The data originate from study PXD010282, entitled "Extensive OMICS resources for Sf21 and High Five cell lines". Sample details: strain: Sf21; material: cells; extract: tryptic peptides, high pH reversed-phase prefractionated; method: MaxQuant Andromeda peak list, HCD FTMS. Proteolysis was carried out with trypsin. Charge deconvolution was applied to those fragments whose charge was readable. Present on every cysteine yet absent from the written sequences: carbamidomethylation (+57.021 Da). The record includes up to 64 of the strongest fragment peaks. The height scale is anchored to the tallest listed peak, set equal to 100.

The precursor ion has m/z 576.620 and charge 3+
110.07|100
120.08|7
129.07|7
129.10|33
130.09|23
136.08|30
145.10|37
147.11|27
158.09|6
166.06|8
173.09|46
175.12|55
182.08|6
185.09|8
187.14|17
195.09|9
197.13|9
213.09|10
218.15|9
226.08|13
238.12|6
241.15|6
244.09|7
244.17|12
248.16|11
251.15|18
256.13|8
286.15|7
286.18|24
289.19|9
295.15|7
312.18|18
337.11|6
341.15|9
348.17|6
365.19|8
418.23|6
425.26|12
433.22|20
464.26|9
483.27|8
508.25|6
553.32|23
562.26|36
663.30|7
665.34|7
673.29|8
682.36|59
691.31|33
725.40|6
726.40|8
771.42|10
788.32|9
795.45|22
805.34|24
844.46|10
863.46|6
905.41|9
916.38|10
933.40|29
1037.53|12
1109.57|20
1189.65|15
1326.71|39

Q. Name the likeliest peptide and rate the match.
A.
#1 REFEENQIEQIHR, 99%

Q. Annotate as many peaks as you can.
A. 175.12 is y1, 312.18 is y2, 425.26 is y3, 553.32 is y4, 682.36 is y5, 795.45 is y6, 286.15 is b2, 433.22 is b3, 562.26 is b4, 691.31 is b5, 933.40 is b7, 158.09 is y1-NH3, 295.15 is y2-NH3, 788.32 is b6-NH3, 916.38 is b7-NH3, 905.41 is a7, 226.08 is internal EN-H2O, 244.09 is internal EN, 508.25 is internal EQIH, 110.07 is H immonium, 120.08 is F immonium

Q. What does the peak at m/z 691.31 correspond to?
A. The identity of the m/z 691.31 peak is b5: the first 5 residues (REFEE), charge 1+.

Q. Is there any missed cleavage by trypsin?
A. Missed cleavage count: 1; located after R1.

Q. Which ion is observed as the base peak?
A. mz=110.07; ion=H immonium; description=the immonium ion of histidine

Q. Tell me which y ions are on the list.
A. y1, y2, y3, y4, y5 and y6.